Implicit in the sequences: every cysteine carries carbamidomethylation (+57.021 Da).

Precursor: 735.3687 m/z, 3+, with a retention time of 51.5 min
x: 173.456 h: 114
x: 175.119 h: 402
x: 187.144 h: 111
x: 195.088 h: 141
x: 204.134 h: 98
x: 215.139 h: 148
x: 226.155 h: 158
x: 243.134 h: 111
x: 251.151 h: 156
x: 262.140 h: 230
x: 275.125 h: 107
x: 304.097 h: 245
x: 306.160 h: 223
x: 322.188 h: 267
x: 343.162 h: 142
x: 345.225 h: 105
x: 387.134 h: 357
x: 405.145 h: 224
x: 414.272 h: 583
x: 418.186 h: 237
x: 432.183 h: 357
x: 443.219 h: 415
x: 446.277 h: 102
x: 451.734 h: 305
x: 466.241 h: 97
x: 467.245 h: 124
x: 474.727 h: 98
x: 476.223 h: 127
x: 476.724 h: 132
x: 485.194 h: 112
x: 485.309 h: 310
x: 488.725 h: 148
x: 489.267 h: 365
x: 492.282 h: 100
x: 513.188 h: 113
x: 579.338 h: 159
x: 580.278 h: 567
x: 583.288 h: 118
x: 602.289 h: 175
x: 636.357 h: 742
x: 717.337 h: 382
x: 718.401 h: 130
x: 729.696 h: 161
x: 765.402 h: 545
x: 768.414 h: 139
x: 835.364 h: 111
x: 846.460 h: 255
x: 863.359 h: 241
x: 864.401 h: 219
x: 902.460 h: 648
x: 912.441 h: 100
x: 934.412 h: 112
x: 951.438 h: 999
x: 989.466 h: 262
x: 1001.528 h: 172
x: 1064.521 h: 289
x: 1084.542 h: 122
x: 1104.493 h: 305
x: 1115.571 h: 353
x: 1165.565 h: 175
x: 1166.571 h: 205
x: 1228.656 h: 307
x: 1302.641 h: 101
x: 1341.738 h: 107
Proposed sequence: CGTGHGVGHILNVHEGPHGIR
Certainty: 99%
Other possibilities: none
Mods: only the fixed ones; Theoretical neutral mass: 2203.0817 Da; Error: +1.1 ppm; Bonds covered: 12 of 20; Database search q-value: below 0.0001; From protein: Creatinase (HMPREF0397_1178, D5RD93); Location: 458-478
What each peak is:
636.357 y6
902.460 y8
765.402 y7
443.219 y8-NH3^2+
175.119 y1
432.183 b9^2+
1115.571 y10
1228.656 y11
451.734 y8^2+
846.460 y16^2+
863.359 b9
602.289 b12^2+
1001.528 y9
729.696 precursor-NH3^3+
579.338 y5
488.725 b10^2+
768.414 y14^2+
513.188 b5
485.194 a5
835.364 a9
1341.738 y12
345.225 y3
1302.641 b13
Probably mixed in: DGMTISFHHHMR (2+), giving b3 304.097, y2 306.160, b4 405.145, y4 580.278, y5 717.337, y6 864.401, y7 951.438, y8 1064.521, y9 1165.565

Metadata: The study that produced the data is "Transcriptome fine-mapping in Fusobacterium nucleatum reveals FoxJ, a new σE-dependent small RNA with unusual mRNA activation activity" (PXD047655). This sample is of Fusobacterium nucleatum subsp. nucleatum ATCC 23726 origin. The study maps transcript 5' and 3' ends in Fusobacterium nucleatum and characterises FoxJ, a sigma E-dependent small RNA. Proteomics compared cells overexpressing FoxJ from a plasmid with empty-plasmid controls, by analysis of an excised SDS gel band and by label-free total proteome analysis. Sample conditions: strain: ATCC 23726; material: cells; genome: NZ_CP028109.1. The protein sample was treated with trypsin for digestion. Which instrument and fragmentation? Orbitrap Fusion and HCD.